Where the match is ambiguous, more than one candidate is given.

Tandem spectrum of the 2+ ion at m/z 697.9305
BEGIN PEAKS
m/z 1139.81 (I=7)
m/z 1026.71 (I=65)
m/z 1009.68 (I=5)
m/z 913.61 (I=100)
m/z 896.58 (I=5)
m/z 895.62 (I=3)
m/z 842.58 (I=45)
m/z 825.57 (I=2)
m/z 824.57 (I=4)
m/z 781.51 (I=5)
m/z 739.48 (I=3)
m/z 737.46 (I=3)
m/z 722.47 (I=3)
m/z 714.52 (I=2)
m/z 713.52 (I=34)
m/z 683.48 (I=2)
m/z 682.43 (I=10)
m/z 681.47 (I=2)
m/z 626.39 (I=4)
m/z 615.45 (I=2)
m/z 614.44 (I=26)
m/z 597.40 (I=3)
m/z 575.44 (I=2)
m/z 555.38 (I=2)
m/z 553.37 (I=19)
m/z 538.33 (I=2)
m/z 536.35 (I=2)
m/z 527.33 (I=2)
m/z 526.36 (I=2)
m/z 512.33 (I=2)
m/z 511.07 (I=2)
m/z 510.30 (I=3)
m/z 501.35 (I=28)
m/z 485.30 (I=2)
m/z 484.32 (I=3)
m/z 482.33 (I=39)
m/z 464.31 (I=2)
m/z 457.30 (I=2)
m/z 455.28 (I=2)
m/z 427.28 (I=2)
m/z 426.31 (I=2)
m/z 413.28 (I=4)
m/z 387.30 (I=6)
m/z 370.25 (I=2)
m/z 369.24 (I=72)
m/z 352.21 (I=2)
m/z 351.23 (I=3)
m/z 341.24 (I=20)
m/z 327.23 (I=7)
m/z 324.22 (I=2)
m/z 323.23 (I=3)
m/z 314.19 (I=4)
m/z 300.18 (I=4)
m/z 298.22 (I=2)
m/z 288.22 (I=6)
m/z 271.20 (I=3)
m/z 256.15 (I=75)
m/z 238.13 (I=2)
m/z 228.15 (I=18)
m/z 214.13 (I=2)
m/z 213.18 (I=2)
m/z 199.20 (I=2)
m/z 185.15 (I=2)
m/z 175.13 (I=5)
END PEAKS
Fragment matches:
m/z 175.13: y_1
m/z 288.22: y_2
m/z 387.30: y_3
m/z 501.35: y_4
m/z 614.44: y_5
m/z 713.52: y_6
m/z 842.58: y_7
m/z 913.61: y_8
m/z 457.30: y_8²⁺
m/z 1026.71: y_9
m/z 1139.81: y_10
m/z 256.15: b_2
m/z 369.24: b_3
m/z 482.33: b_4
m/z 553.37: b_5
m/z 682.43: b_6
m/z 781.51: b_7
m/z 271.20: y_2-NH3
m/z 484.32: y_4-NH3
m/z 597.40: y_5-NH3
m/z 824.57: y_7-H2O
m/z 895.62: y_8-H2O
m/z 896.58: y_8-NH3
m/z 1009.68: y_9-NH3
m/z 238.13: b_2-H2O
m/z 351.23: b_3-H2O
m/z 464.31: b_4-H2O
m/z 536.35: b_5-NH3
m/z 228.15: a_2
m/z 341.24: a_3
m/z 615.45: y_5+i
m/z 683.48: b_6+i
m/z 714.52: y_6+i
Proposed peptides:
1. (+28.03)-NLLLAEVLNVIR | high
PTMs: dimethylation on the N-terminus
Calculated monoisotopic mass: 1393.8657 Da
Intensity explained: 88%
Protein match: 4-aminobutyrate aminotransferase, mitochondrial (ABAT, A0A671UYV3)
Position in protein: 389-400
Organism: Sparus aurata
Order not shown by the fragments: N1-L2

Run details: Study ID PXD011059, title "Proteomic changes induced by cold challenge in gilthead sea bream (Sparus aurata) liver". The sample was obtained from Sparus aurata. Sample conditions: material: liver (pool of three fish); time: t2 (end of 4-week cold maintenance at 11 °C); medium: experimental feed formulation; setting: recirculating aquaculture system tanks; extract: urea/thiourea/CHAPS protein extract, filter-aided tryptic digest. The protease used was trypsin. The mass spectrometer was Q-Tof Ultima. Fragment tolerance: 0.5 m/z.